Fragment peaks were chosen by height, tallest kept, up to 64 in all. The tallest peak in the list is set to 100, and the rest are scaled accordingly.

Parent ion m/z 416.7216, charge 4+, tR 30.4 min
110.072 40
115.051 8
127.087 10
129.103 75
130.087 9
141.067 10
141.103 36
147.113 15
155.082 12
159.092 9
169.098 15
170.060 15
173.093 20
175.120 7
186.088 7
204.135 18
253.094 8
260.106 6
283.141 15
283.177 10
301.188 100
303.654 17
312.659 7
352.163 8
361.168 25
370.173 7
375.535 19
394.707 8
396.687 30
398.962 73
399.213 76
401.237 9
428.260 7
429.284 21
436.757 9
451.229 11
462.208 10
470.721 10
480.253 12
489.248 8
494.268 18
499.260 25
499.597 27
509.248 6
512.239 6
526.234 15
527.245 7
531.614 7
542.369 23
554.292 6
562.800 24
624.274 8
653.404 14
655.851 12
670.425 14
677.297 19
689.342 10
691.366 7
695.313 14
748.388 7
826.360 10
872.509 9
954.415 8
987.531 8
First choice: APGGASVHN(+0.98)AMQLKPGK (firm)
Mods: deamidation on N9
Elemental formula: C71H118N22O22S
Calculated monoisotopic mass: 1662.8512 Da
Precursor error: +3.7 ppm
Share of listed intensity explained: 76%
Bond coverage: 15 of 16
Protein: ADP-ribosylhydrolase ARH1 (ADPRH, P54922)
Organism: Homo sapiens
Measured neutral mass: 1662.857 Da
Fragment assignments: 147.113 is y1 | 204.135 is y2 | 301.188 is y3 | 429.284 is y4 | 542.369 is y5 | 670.425 is y6 | 401.237 is y7(2+) | 872.509 is y8 | 436.757 is y8(2+) | 987.531 is y9 | 494.268 is y9(2+) | 562.800 is y10(2+) | 375.535 is y10(3+) | 655.851 is y12(2+) | 691.366 is y13(2+) | 480.253 is y14(3+) | 748.388 is y15(2+) | 499.260 is y15(3+) | 531.614 is y16(3+) | 398.962 is y16(4+) | 169.098 is b2 | 283.141 is b4 | 396.687 is b9(2+) | 129.103 is y1-H2O | 130.087 is y1-NH3 | 283.177 is y3-H2O | 653.404 is y6-NH3 | 554.292 is y10-NH3(2+) | 141.103 is a2 | 115.051 is int. GG | 127.087 is int. PG-CO | 155.082 is int. PG | 186.088 is int. GGA | 253.094 is int. HN(+0.98) | 260.106 is int. MQ | 352.163 is int. VHN(+0.98) | 370.173 is int. PGGAS | 110.072 is immonium H | 399.213 is y16(4+) M+1 | 499.597 is y15(3+) M+1

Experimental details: The origin of the sample is Homo sapiens. enzyme=trypsin. Precursors were fragmented using HCD.